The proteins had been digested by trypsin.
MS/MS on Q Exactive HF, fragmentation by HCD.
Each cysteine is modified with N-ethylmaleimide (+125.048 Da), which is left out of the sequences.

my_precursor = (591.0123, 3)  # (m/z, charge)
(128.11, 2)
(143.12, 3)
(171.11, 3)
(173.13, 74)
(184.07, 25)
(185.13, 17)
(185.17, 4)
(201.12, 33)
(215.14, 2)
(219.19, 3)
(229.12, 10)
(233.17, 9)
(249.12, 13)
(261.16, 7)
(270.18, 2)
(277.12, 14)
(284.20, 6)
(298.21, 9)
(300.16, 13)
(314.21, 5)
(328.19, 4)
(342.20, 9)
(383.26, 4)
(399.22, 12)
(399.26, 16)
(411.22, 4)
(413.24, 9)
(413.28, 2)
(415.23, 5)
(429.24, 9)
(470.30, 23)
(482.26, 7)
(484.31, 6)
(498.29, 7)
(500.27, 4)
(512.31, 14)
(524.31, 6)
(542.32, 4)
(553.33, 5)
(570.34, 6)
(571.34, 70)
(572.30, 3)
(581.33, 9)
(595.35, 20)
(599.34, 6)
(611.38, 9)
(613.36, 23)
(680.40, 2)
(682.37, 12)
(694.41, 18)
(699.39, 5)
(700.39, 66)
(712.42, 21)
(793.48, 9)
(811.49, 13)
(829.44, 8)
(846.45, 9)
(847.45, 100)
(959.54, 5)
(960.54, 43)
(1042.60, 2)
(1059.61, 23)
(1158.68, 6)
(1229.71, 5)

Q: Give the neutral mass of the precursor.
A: 1770.015 Da, the result of (m/z minus 1.00728) times 3.

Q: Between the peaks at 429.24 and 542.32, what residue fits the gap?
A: The two peaks differ by 113.08; this matches leucine or isoleucine (L/I), residue mass 113.08.

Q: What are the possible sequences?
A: {"TVLDLAVVLFETATLR[+10.0083]": "almost certain"}

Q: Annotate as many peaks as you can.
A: [(185.13, "y1"), (298.21, "y2"), (399.26, "y3"), (470.30, "y4"), (571.34, "y5"), (700.39, "y6"), (847.45, "y7"), (960.54, "y8"), (1059.61, "y9"), (1158.68, "y10"), (1229.71, "y11"), (201.12, "b2"), (314.21, "b3"), (429.24, "b4"), (542.32, "b5"), (613.36, "b6"), (712.42, "b7"), (811.49, "b8"), (553.33, "y5-H2O"), (682.37, "y6-H2O"), (829.44, "y7-H2O"), (415.23, "y7-H2O++"), (411.22, "b4-H2O"), (524.31, "b5-H2O"), (595.35, "b6-H2O"), (694.41, "b7-H2O"), (793.48, "b8-H2O"), (173.13, "a2"), (143.12, "internal AV-CO"), (171.11, "internal AV"), (215.14, "internal TL"), (229.12, "internal LD"), (233.17, "internal LF-CO"), (249.12, "internal FE-CO"), (261.16, "internal LF"), (270.18, "internal AVV"), (277.12, "internal FE"), (284.20, "internal LAV"), (300.16, "internal DLA"), (328.19, "internal VLD"), (342.20, "internal LDL"), (383.26, "internal LAVV"), (399.22, "internal DLAV"), (413.24, "internal LDLA")]

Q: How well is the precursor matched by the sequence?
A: The theoretical value, m/z 591.0128, yields a relative error of -0.9 ppm.

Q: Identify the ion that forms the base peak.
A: Peak m/z 847.45 -> y7: the last 7 residues (FETATLR), charge 1+.

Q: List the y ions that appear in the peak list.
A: y1, y2, y3, y4, y5, y6, y7, y8, y9, y10 and y11.